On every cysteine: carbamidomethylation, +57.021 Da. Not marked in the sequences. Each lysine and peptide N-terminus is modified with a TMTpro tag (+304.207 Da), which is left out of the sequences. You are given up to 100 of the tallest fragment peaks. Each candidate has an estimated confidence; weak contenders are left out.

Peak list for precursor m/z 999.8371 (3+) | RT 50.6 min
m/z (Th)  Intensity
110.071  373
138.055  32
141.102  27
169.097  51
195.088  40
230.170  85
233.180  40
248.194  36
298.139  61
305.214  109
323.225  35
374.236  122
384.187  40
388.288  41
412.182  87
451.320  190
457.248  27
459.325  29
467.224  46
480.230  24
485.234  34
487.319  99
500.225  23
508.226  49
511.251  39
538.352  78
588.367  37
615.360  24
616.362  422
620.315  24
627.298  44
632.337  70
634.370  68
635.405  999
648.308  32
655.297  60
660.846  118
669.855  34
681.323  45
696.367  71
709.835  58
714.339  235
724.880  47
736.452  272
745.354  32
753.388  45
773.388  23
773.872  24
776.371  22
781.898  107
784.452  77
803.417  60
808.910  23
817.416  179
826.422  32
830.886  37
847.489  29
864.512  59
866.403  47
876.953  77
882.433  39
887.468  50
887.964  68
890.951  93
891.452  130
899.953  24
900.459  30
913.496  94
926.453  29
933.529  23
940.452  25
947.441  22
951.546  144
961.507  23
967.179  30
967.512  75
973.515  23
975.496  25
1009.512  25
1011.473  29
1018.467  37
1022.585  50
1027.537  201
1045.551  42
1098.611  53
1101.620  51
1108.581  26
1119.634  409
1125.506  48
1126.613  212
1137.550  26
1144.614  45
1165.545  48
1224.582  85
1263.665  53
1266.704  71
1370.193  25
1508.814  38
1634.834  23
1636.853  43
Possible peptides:
- S(ph)LEPAENVHGAGGGAFPASQTPSK (confidence 0.99)
Formula: C115[13C]14H204N31[15N]4O44P
Calculated monoisotopic mass: 2996.4890 Da
Backbone bonds with an ion: 19 of 23
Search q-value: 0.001
Taxon: Homo sapiens
Neutral mass: 2996.489 Da
Residues whose order the peaks leave open: S1-E3, P4-A5
Interpreted peaks:
635.41: y3+
616.36: b3-H3PO4+
1119.63: y8+
110.07: imm H
736.45: y4+
714.34: b3+
1126.61: b8-H3PO4+
1027.54: b7-H3PO4+
451.32: y1+
817.42: b15-H3PO4++
951.55: y6+
891.45: b16-H3PO4++ M+1
660.85: b10-H3PO4++
305.21: tag ion
781.90: b14-H3PO4++
487.32: b2-H3PO4+
913.50: b6-H3PO4+
890.95: b16-H3PO4++
412.18: internal PAEN
1224.58: b8+
538.35: y2+
784.45: b5-H3PO4+
967.51: precursor-H3PO4+++ M+1
696.37: b11-H3PO4++
1266.70: y9+
632.34: b9-H3PO4++
887.96: y16++ M+1
298.14: internal EPA
864.51: y5+
709.84: b10++
1101.62: y8-H2O+
169.10: internal PA
1022.59: y7+
887.47: y16++
1125.51: b7+
866.40: b15++
724.88: b12-H3PO4++
753.39: b13-H3PO4++
681.32: b9++
1636.85: y15+
384.19: internal PASQ
195.09: internal HG
511.25: internal PAENV
882.43: b5+
1508.81: y13+
830.89: b14++
485.23: internal PASQT
745.35: b11++
648.31: internal PAENVH
967.18: precursor-H3PO4+++
847.49: y5-NH3+
1011.47: b6+
141.10: internal PA-CO
773.87: b12++
933.53: y6-H2O+

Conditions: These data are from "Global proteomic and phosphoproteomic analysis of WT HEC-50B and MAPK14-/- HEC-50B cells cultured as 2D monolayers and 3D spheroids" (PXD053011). The sample under study is from Homo sapiens. Experimental condition: strain: HEC-50B; material: cells; time: 12 days culture; extract: phosphopeptides (Fe-NTA enrichment); mixed conditions: wild type and MAPK14 knockout, 2D monolayer and 3D spheroid; fraction: 2. enzyme=trypsin. Spectra from Orbitrap Exploris 480, fragmentation method HCD.